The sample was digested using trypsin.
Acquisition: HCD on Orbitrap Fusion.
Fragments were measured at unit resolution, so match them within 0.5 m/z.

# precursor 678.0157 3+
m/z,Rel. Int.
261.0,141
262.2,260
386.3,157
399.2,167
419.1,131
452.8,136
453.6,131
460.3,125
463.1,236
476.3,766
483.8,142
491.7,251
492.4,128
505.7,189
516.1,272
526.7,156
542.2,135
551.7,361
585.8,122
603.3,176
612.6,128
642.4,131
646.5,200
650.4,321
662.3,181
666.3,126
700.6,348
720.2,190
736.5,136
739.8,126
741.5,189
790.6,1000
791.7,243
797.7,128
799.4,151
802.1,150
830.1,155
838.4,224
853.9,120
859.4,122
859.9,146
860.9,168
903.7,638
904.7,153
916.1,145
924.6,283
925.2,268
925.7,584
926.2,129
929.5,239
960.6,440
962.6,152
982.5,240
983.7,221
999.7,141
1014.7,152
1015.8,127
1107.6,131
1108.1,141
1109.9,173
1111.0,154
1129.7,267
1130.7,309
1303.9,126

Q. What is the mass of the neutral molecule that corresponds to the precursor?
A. 2031.025 Da [(m/z − 1.00728) × 3].

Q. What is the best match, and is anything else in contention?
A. IAEDRDPQGFLGSGITIDK - firm

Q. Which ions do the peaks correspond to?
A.
- y2, 262.2
- y4, 476.3
- y6, 646.5
- y8, 790.6
- y9, 903.7
- y11, 1107.6
- y17 2+, 924.6
- b6, 700.6
- b7, 797.7
- b8, 925.7
- b9, 982.5
- b10, 1129.7
- b12 2+, 650.4
- y8 isotope, 791.7
- y9 isotope, 904.7

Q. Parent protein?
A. Chaperone protein ClpD, chloroplastic (CLPD, P42762), residues 116 to 134 (shared; other genes: 2).

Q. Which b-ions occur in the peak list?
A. b6, b7, b8, b9, b10 and b12.

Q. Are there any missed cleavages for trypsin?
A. Yes: after R5 (1 in all).

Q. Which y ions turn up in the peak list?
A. y2, y4, y6, y8, y9, y11 and y17.